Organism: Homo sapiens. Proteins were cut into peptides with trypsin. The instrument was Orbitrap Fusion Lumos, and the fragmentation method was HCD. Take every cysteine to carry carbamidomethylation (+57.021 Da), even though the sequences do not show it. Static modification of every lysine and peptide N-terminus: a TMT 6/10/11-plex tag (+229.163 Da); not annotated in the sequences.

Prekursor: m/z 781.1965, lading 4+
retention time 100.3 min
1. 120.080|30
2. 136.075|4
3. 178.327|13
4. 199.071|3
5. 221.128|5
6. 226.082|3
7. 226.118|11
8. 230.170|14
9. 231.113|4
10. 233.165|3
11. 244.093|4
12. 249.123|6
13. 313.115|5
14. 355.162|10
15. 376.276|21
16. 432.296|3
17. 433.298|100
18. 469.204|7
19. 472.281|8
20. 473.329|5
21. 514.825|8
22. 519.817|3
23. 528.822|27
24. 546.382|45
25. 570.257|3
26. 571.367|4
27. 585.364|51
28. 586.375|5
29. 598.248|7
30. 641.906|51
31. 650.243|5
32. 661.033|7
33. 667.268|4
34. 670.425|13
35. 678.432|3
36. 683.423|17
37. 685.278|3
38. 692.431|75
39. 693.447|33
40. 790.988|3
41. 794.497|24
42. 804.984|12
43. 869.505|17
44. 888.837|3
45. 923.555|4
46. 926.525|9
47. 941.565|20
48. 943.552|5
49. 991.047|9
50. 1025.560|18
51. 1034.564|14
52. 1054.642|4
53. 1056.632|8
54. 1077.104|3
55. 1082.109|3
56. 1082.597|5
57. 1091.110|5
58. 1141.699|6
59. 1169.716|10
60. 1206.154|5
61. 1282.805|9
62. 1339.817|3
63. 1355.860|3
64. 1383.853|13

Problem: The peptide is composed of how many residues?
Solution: Length: 24 residues.

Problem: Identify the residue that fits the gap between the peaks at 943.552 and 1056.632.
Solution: Between the peaks lies a gap of 113.080, matching leucine or isoleucine (L/I), for which the residue mass is 113.084.

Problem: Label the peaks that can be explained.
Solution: 376.276 y1 +K; 433.298 y2 +G; 546.382 y3 +L; 693.447 y4 +F; 794.497 y5 +T; 941.565 y6 +F; 1054.642 y7 +L; 943.552 b7; 472.281 b7++; 1056.632 b8 +L; 528.822 b8++; 1169.716 b9 +L; 585.364 b9++; 1282.805 b10 +L; 641.906 b10++; 1383.853 b11 +T; 692.431 b11++; 804.984 b13++ +PQ; 869.505 b14++ +E; 926.525 b15++ +N; 991.047 b16++ +E; 1034.564 b17++ +S; 1091.110 b18++ +L; 923.555 y6-H2O; 519.817 b8-H2O++; 683.423 b11-H2O++; 1025.560 b17-H2O++; 1082.109 b18-H2O++; 1082.597 b18-NH3++; 1206.154 b20-H2O++; 1355.860 a11; 221.128 internal FT-CO; 226.082 internal EN-H2O; 226.118 internal PQ; 231.113 internal FT-H2O; 244.093 internal EN; 249.123 internal FT; 355.162 internal PQE; 469.204 internal PQEN; 598.248 internal PQENE; 685.278 internal PQENES; 120.080 Imm-F; 230.170 whole tag

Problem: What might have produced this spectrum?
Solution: RVTNVGSLLLTPQENESLFTFLGK
Match confidence: high

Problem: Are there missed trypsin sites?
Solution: 1: after R1.

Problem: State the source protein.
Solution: Actin nucleation-promoting factor WASL (WASL, O00401), residues 13 to 36.

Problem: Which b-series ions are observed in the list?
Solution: b7, b8, b9, b10, b11, b13, b14, b15, b16, b17 and b18.